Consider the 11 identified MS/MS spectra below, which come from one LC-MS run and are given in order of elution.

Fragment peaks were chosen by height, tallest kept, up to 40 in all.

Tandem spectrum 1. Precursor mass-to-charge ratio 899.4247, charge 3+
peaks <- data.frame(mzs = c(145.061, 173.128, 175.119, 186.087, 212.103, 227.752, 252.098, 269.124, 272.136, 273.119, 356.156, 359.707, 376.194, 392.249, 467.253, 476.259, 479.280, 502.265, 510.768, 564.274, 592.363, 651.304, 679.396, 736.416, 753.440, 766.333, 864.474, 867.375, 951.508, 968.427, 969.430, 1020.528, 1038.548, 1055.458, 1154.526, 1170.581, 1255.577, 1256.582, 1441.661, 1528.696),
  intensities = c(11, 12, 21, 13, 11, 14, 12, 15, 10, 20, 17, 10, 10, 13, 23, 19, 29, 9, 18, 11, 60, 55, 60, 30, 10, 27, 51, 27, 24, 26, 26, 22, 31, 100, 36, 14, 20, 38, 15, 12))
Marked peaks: [(175.119, "y1 +R"), (376.194, "y3 +SN"), (564.274, "y5 +ST"), (651.304, "y6 +S"), (766.333, "y7 +D"), (867.375, "y8 +T"), (968.427, "y9 +T"), (1055.458, "y10 +S"), (1154.526, "y11 +V"), (1255.577, "y12 +T"), (392.249, "b1 +(tmtpro)-S"), (479.280, "b2 +S"), (592.363, "b3 +L"), (679.396, "b4 +S"), (736.416, "b5 +G"), (864.474, "b6 +Q"), (951.508, "b7 +S"), (1038.548, "b8 +S"), (272.136, "y2-NH3"), (1020.528, "b8-H2O"), (145.061, "int(SG)"), (186.087, "int(GQ)"), (273.119, "int(SGQ)"), (969.430, "y9 13C")]
Suggested sequence: (tmtpro)-SSLSGQSSMSGQTVSTTDSSTSNR
How sure: 99%
Chemical formula: C98[13C]7H179N31[15N]2O47S | Intensity explained: 75% | Taxon: Homo sapiens | Neutral mass: 2695.252 Da | Order taken from the database: M9-Q12, S20-T21, S22-N23

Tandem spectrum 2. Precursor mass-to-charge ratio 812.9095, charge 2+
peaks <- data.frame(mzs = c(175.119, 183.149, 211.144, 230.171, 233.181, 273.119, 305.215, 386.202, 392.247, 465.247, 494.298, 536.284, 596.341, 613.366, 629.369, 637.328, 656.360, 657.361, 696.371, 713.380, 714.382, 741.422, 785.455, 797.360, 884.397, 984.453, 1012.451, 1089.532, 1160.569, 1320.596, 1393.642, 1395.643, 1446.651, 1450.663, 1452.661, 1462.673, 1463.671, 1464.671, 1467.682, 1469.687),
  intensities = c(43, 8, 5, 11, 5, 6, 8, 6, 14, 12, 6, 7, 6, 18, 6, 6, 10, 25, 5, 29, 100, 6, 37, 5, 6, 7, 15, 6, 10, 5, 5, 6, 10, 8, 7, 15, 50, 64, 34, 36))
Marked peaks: [(175.119, "y1 +R"), (613.366, "y5"), (741.422, "y6 +Q"), (1089.532, "y9 +TC(cam)S"), (1160.569, "y10 +A"), (465.247, "b1 +(tmtpro)-C(cam)"), (536.284, "b2 +A"), (637.328, "b3 +T"), (797.360, "b4 +C(cam)"), (884.397, "b5 +S"), (1012.451, "b6 +Q"), (273.119, "y2-NH3"), (386.202, "y3-NH3"), (596.341, "y5-NH3"), (984.453, "a6"), (305.215, "cleaved tag")]
Suggested sequence: (tmtpro)-C(cam)ATC(cam)SQPILDR
How sure: 99%
Chemical formula: C60[13C]7H114N18[15N]2O22S2 | Intensity explained: 25% | Taxon: Homo sapiens | Neutral mass: 1623.804 Da | Order taken from the database: P7-D10

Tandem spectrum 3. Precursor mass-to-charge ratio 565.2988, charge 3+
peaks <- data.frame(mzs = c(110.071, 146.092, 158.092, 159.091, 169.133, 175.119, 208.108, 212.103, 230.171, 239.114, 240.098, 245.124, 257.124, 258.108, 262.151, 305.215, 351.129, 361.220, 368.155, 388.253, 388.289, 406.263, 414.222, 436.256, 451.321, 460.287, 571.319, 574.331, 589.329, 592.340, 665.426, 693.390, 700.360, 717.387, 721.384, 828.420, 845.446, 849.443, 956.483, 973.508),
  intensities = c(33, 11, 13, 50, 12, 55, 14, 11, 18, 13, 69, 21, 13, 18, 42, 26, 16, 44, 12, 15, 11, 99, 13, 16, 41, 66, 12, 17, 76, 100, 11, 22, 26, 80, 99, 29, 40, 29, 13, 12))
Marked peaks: [(175.119, "y1 +R"), (262.151, "y2 +S"), (361.220, "y3 +V"), (460.287, "y4 +V"), (589.329, "y5 +E"), (717.387, "y6 +Q"), (845.446, "y7 +Q"), (973.508, "y8 +Q"), (406.263, "b1 +(tmtpro)-T"), (592.340, "b2 +W"), (721.384, "b3 +E"), (849.443, "b4 +Q"), (158.092, "y1-NH3"), (245.124, "y2-NH3"), (571.319, "y5-H2O"), (700.360, "y6-NH3"), (828.420, "y7-NH3"), (414.222, "y7-H2O++"), (956.483, "y8-NH3"), (574.331, "b2-H2O"), (693.390, "a3"), (240.098, "int(EQ-H2O)"), (257.124, "int(QQ)"), (258.108, "int(EQ)"), (159.091, "imm. W"), (305.215, "cleaved tag")]
Suggested sequence: (tmtpro)-TWEQQQEVVSR
How sure: 99%
Chemical formula: C67[13C]7H117N19[15N]2O24 | Intensity explained: 82% | Taxon: Homo sapiens | Neutral mass: 1692.875 Da | Order taken from the database: none

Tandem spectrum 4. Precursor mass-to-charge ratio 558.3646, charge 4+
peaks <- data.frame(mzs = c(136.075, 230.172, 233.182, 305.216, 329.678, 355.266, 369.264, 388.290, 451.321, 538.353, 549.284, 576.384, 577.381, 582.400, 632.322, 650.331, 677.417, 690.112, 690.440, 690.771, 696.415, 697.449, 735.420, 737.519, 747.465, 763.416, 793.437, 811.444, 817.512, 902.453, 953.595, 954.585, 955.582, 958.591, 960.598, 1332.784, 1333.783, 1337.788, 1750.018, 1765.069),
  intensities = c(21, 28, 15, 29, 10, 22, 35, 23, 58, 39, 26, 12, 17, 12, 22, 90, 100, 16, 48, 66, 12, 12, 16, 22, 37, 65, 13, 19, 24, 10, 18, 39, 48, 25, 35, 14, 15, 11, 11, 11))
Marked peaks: [(451.321, "y1 +K(tmtpro)"), (677.417, "y3 +PE"), (747.465, "y8++"), (737.519, "b1 +(tmtpro)-K(tmtpro)"), (369.264, "b1++"), (817.512, "int(PSSLK(tmtpro))"), (305.216, "cleaved tag")]
Suggested sequence: (tmtpro)-K(tmtpro)PSSLK(tmtpro)PEK(tmtpro)
How sure: 90%
Chemical formula: C77[13C]28H180N16[15N]8O26 | Intensity explained: 27% | Taxon: Homo sapiens | Neutral mass: 2229.429 Da | Order taken from the database: P2-K6, P7-E8

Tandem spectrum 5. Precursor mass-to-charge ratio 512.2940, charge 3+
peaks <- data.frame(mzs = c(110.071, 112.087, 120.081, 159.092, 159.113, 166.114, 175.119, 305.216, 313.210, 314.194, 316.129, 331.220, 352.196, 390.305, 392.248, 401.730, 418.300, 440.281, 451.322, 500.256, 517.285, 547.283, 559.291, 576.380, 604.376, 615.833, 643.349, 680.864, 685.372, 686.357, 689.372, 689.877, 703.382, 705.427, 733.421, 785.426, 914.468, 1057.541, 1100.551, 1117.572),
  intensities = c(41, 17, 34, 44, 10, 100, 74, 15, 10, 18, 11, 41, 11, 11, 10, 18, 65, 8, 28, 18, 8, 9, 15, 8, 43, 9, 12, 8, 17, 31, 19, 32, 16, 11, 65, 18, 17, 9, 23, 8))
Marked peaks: [(175.119, "y1 +R"), (331.220, "y2 +R"), (166.114, "y2++"), (517.285, "y4 +AD"), (703.382, "y6 +SV"), (352.196, "y6++"), (401.730, "y7++ +V"), (1117.572, "y9 +WE"), (559.291, "y9++"), (418.300, "b1 +(tmtpro)-L"), (604.376, "b2 +W"), (733.421, "b3 +E"), (313.210, "y2-H2O"), (314.194, "y2-NH3"), (500.256, "y4-NH3"), (685.372, "y6-H2O"), (686.357, "y6-NH3"), (785.426, "y7-NH3"), (914.468, "y8-NH3"), (1100.551, "y9-NH3"), (390.305, "a1"), (576.380, "a2"), (705.427, "a3"), (316.129, "int(WE)"), (112.087, "imm. R-NH3"), (159.092, "imm. W"), (305.216, "cleaved tag")]
Suggested sequence: (tmtpro)-LWEVSVADRR
How sure: 99%
Chemical formula: C62[13C]7H112N18[15N]2O19 | Intensity explained: 76% | Taxon: Homo sapiens | Neutral mass: 1533.860 Da | Order taken from the database: S5-V6, A7-D8

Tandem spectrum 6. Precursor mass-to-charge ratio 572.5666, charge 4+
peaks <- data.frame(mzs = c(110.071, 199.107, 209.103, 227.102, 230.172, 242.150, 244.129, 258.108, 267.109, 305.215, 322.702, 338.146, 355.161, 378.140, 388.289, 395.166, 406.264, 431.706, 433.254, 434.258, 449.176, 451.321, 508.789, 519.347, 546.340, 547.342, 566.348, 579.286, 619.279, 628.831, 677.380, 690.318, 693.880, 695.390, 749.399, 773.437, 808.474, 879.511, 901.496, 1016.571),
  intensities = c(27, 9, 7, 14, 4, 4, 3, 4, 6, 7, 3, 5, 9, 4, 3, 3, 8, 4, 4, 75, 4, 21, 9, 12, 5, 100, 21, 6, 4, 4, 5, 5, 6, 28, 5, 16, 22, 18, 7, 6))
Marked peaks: [(451.321, "y1 +K(tmtpro)"), (566.348, "y2 +D"), (695.390, "y3 +E"), (808.474, "y4 +I"), (879.511, "y5 +A"), (1016.571, "y6 +H"), (508.789, "y6++"), (693.880, "y9++ +LQE"), (434.258, "b1 +(tmtpro)-E"), (547.342, "b2 +L"), (773.437, "b4 +PE"), (901.496, "b5 +Q"), (677.380, "y3-H2O"), (628.831, "y8-NH3++"), (749.399, "y10-NH3++"), (406.264, "a1"), (519.347, "a2"), (199.107, "int(PE-CO)"), (209.103, "int(HA)"), (227.102, "int(PE)"), (242.150, "int(QL)"), (258.108, "int(EQ)"), (267.109, "int(EH)"), (338.146, "int(EHA)"), (355.161, "int(PEQ)"), (395.166, "int(QEH)"), (110.071, "imm. H"), (305.215, "cleaved tag")]
Suggested sequence: (tmtpro)-ELPEQLQEHAIEDK(tmtpro)
How sure: 99%
Chemical formula: C88[13C]14H165N21[15N]4O33 | Intensity explained: 90% | Taxon: Homo sapiens | Neutral mass: 2286.237 Da | Order taken from the database: P3-E4, L6-E8

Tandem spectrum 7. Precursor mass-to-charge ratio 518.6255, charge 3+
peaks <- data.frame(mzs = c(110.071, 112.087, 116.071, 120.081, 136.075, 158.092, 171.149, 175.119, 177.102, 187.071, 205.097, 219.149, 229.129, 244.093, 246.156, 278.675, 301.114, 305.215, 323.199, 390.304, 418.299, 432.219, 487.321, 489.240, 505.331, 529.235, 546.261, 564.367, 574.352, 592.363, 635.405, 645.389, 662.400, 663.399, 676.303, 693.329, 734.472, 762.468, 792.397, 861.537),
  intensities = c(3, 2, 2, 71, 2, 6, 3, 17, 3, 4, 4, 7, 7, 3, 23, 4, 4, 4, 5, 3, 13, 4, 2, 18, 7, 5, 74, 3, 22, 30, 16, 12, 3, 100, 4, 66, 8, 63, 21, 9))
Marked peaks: [(175.119, "y1 +R"), (246.156, "y2 +A"), (432.219, "y4 +GE"), (489.240, "y5 +G"), (546.261, "y6 +G"), (693.329, "y7 +F"), (792.397, "y8 +V"), (418.299, "b1 +(tmtpro)-L"), (505.331, "b2 +S"), (592.363, "b3 +S"), (663.399, "b4 +A"), (762.468, "b5 +V"), (861.537, "b6 +V"), (158.092, "y1-NH3"), (229.129, "y2-NH3"), (529.235, "y6-NH3"), (676.303, "y7-NH3"), (487.321, "b2-H2O"), (574.352, "b3-H2O"), (645.389, "b4-H2O"), (390.304, "a1"), (564.367, "a3"), (635.405, "a4"), (734.472, "a5"), (177.102, "int(FG-CO)"), (187.071, "int(GE)"), (205.097, "int(FG)"), (244.093, "int(GGE)"), (301.114, "int(GGGE)"), (112.087, "imm. R-NH3"), (120.081, "imm. F"), (305.215, "cleaved tag")]
Suggested sequence: (tmtpro)-LSSAVVFGGGEAR
How sure: 99%
Chemical formula: C62[13C]7H113N17[15N]2O21 | Intensity explained: 96% | Taxon: Homo sapiens | Neutral mass: 1552.855 Da | Order taken from the database: G10-E11

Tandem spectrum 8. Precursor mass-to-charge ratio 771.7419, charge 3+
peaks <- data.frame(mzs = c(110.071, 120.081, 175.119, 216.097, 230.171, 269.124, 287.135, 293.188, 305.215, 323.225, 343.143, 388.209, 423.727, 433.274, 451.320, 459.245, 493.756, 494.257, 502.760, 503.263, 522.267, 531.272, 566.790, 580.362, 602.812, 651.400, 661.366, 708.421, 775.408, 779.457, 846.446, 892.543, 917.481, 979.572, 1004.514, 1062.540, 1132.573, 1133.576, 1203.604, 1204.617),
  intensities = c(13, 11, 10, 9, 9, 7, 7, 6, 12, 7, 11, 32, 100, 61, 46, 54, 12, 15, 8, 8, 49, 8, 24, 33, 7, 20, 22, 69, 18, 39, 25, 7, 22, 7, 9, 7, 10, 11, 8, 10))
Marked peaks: [(451.320, "y1 +K(tmtpro)"), (580.362, "y2 +E"), (651.400, "y3 +A"), (708.421, "y4 +G"), (779.457, "y5 +A"), (892.543, "y6 +L"), (979.572, "y7 +S"), (433.274, "b1 +(tmtpro)-Q"), (661.366, "b3 +PM"), (775.408, "b4 +N"), (846.446, "b5 +A"), (917.481, "b6 +A"), (1004.514, "b7 +S"), (1132.573, "b9 +GA"), (1203.604, "b10 +A"), (216.097, "int(ASG)"), (287.135, "int(AASG)"), (343.143, "int(PMN)"), (305.215, "cleaved tag"), (1133.576, "b9 13C"), (1204.617, "b10 13C")]
Suggested sequence: (tmtpro)-QPMNAASGAAMSLAGAEK(tmtpro)
How sure: 99%
Chemical formula: C85[13C]14H167N23[15N]4O31S2 | Intensity explained: 54% | Taxon: Homo sapiens | Neutral mass: 2312.204 Da | Order taken from the database: P2-M3, G8-A9

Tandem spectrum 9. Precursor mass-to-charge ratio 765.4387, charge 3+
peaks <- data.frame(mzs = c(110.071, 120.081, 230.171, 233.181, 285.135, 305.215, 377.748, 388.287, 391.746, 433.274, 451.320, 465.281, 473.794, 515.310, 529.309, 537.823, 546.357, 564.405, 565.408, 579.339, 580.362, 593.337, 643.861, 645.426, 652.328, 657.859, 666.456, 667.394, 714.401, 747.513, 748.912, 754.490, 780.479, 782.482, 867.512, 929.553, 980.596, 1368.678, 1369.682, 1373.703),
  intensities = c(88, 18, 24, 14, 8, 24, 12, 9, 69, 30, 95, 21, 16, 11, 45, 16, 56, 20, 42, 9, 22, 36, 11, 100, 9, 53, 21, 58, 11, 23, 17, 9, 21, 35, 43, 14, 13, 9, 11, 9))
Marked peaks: [(451.320, "y1 +K(tmtpro)"), (580.362, "y2 +E"), (667.394, "y3 +S"), (780.479, "y4 +L"), (867.512, "y5 +S"), (980.596, "y6 +L"), (433.274, "b1 +(tmtpro)-Q"), (546.357, "b2 +I"), (645.426, "b3 +V"), (782.482, "b4 +H"), (391.746, "b4++"), (929.553, "b5 +F"), (465.281, "b5++"), (529.309, "b6++ +Q"), (593.337, "b7++ +Q"), (657.859, "b8++ +E"), (714.401, "b9++ +L"), (748.912, "b10-H2O++"), (754.490, "a4"), (285.135, "int(HF)"), (110.071, "imm. H"), (120.081, "imm. F"), (305.215, "cleaved tag")]
Suggested sequence: (tmtpro)-QIVHFQQELSLSEK(tmtpro)
How sure: 99%
Chemical formula: C91[13C]14H170N22[15N]4O30 | Intensity explained: 77% | Taxon: Homo sapiens | Neutral mass: 2293.294 Da | Order taken from the database: none

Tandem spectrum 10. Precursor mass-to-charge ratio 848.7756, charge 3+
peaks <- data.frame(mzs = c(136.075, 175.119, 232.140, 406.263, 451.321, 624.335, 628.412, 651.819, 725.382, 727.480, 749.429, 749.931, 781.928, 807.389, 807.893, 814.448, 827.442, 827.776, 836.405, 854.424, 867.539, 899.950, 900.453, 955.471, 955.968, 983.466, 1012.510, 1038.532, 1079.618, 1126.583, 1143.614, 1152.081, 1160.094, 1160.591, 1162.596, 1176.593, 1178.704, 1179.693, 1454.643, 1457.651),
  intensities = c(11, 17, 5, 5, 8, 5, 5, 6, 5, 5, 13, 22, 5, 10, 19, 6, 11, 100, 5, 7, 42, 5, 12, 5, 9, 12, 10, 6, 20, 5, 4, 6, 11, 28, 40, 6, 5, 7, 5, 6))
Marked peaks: [(175.119, "y1 +R"), (232.140, "y2 +G"), (628.412, "y6"), (727.480, "y7 +V"), (1143.614, "y11"), (406.263, "b1 +(tmtpro)-T"), (624.335, "b3 +SM"), (725.382, "b4 +T"), (854.424, "b5 +E"), (983.466, "b6 +E"), (651.819, "b8++ +YR"), (807.389, "b11++ +VPD"), (867.539, "y9-CH4SO"), (1079.618, "y11-CH4SO"), (1126.583, "y11-NH3"), (836.405, "b5-H2O"), (1176.593, "b19-H2O++"), (955.471, "a6"), (827.442, "precursor-CH4SO+++"), (136.075, "imm. Y"), (807.893, "b11++ 13C")]
Suggested sequence: (tmtpro)-TSMTEEYRVPDGM(ox)VGLIIGR
How sure: 99%
Chemical formula: C103[13C]7H183N27[15N]2O35S2 | Intensity explained: 41% | Taxon: Homo sapiens | Neutral mass: 2543.305 Da | Order taken from the database: S2-M3, Y7-R8, P10-D11, G12-M13, G15-I18

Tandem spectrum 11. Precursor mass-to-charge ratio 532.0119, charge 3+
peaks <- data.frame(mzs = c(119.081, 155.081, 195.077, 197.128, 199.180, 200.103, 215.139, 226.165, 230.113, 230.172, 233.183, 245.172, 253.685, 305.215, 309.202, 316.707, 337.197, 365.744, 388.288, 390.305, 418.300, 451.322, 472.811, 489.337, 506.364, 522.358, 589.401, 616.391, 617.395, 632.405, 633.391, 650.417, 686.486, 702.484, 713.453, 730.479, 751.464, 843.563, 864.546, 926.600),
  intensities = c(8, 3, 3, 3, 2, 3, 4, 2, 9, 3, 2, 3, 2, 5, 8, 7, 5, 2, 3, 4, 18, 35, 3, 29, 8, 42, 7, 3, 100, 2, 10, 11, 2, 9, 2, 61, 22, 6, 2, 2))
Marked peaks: [(451.322, "y1 +K(tmtpro)"), (226.165, "y1++"), (522.358, "y2 +A"), (650.417, "y3 +Q"), (751.464, "y4 +T"), (864.546, "y5 +I"), (418.300, "b1 +(tmtpro)-L"), (489.337, "b2 +A"), (617.395, "b3 +Q"), (730.479, "b4 +L"), (843.563, "b5 +I"), (632.405, "y3-H2O"), (633.391, "y3-NH3"), (713.453, "b4-NH3"), (926.600, "b6-H2O"), (390.305, "a1"), (589.401, "a3"), (702.484, "a4"), (197.128, "int(IT-H2O)"), (200.103, "int(AQ)"), (215.139, "int(IT)"), (230.113, "int(TQ)"), (305.215, "cleaved tag")]
Suggested sequence: (tmtpro)-LAQLITQAK(tmtpro)
How sure: 99%
Chemical formula: C60[13C]14H130N14[15N]4O19 | Intensity explained: 85% | Taxon: Homo sapiens | Neutral mass: 1593.014 Da | Order taken from the database: none

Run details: The sample derives from Homo sapiens. Sample details: material: cells. The protein sample was treated with trypsin for digestion. Fragmented by HCD.